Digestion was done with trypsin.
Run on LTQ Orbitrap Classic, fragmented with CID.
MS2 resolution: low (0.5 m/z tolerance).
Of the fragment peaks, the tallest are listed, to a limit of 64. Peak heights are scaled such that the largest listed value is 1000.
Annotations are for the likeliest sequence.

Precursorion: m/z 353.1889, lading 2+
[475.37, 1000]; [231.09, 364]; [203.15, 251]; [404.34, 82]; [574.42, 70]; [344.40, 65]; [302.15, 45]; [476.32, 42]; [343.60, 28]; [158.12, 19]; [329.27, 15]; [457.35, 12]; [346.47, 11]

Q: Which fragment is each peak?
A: y4 (404.34) | y5 (475.37) | y6 (574.42) | b2 (231.09) | b3 (302.15) | y1-NH3 (158.12) | y3-H2O (329.27) | y5-H2O (457.35) | parent-H2O++ (344.40) | y5 isotope (476.32)

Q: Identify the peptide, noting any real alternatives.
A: MVAGTAR - 0.98

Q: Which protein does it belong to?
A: Large ribosomal subunit protein uL11 (rplK, Q8A465), residues 127 to 133.

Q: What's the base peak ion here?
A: m/z 475.37 represents y5, namely the last 5 residues (AGTAR), charge 1+.